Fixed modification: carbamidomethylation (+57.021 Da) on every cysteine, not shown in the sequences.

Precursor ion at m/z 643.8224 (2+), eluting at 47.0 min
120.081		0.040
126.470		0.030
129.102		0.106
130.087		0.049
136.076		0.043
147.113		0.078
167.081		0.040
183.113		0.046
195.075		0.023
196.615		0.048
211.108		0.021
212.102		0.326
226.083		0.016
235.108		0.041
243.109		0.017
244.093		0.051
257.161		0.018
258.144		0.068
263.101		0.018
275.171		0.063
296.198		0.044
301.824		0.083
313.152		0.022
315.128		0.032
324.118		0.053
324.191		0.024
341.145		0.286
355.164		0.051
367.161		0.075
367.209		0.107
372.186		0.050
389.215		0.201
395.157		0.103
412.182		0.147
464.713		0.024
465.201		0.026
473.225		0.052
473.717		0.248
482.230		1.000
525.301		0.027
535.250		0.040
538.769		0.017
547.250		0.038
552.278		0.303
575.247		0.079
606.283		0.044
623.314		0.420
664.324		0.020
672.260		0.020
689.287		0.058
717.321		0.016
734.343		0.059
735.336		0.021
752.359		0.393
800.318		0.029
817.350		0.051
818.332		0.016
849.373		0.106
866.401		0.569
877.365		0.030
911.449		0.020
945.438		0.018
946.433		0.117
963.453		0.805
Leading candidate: [Gln->pyro-Glu]-QVIPNEAYNQK (almost certain, 99%)
Modified residues: cyclisation to pyroglutamate on the N-terminus; Explained intensity: 86%; Neutral mass: 1285.630 Da; Residues whose order the peaks leave open: Q1-V2
Peak annotations:
y1+	147.113
y2+	275.171
y3+	389.215
y4+	552.278
y5+	623.314
y6+	752.359
y7+	866.401
y8+	963.453
y8++	482.230
y9++	538.769
b2+	211.108
b3+	324.191
b6+	664.324
y1-H2O+	129.102
y1-NH3+	130.087
y2-H2O+	257.161
y2-NH3+	258.144
y3-NH3+	372.186
y4-NH3+	535.250
y5-NH3+	606.283
y6-H2O+	734.343
y6-NH3+	735.336
y7-NH3+	849.373
y8-H2O+	945.438
y8-NH3+	946.433
y8-H2O++	473.225
y8-NH3++	473.717
a2+	183.113
a3+	296.198
int. PN	212.102
int. NE-H2O	226.083
int. AY	235.108
int. NQ	243.109
int. NE	244.093
int. NEA	315.128
int. PNE	341.145
int. PNEA	412.182
int. PNEAY	575.247
int. PNEAYN	689.287
Imm-Y	136.076

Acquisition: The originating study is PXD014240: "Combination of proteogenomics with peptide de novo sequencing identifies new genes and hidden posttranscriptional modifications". Sample species: Sordaria macrospora. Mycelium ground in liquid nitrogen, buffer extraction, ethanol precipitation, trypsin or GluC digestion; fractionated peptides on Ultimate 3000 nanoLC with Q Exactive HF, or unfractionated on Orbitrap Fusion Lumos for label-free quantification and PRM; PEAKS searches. Sample details: strain: R19027 (wild type); genotype: wild type; genome: PRJNA391581; material: mycelium; time: 7 days; medium: BMM liquid medium; method: trypsin digestion, pH 8. The enzyme used for digestion was trypsin.